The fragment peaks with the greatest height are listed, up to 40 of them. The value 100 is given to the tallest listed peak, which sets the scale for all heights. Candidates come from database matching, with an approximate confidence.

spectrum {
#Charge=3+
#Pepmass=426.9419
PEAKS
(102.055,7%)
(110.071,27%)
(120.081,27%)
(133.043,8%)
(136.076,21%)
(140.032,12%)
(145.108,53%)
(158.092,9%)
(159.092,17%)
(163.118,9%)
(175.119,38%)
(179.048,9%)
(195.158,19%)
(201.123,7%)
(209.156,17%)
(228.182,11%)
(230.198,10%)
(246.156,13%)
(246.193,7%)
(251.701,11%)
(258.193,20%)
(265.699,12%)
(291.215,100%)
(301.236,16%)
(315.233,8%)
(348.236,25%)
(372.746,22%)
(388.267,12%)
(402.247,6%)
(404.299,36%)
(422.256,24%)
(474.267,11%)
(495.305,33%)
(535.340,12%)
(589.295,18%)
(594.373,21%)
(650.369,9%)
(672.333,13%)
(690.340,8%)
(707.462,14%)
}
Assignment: (+144.10)-K(+144.10)LVDLMK(+144.10), high, 99%
Modified residues: an iTRAQ 4-plex tag on the N-terminus, an iTRAQ 4-plex tag on K1 and an iTRAQ 4-plex tag on K7
Chemical formula: C50[13C]9H107N12[15N]3O13S
Theoretical neutral mass: 1277.8106 Da
Intensity explained: 34%
Bond coverage: 6 of 6
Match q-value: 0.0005
From protein: Phospholipase B1, membrane-associated (Plb1, Q3TTY0)
Observed mass: 1277.804 Da
Order taken from the database: none
Marked peaks: 145.108 whole tag; 209.156 b_1^2; 265.699 b_2^2; 291.215 y_1; 315.233 b_3^2; 372.746 b_4^2; 422.256 y_2; 535.340 y_3; 650.369 y_4

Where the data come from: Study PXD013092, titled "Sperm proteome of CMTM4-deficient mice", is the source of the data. Sample source (organism): Mus musculus. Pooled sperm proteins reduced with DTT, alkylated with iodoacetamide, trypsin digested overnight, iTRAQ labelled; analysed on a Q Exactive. Recorded for this sample: material: sperm; itraq mix: Cmtm4 knockout and wild type. Proteins were cut into peptides with trypsin. Data were collected on Q Exactive.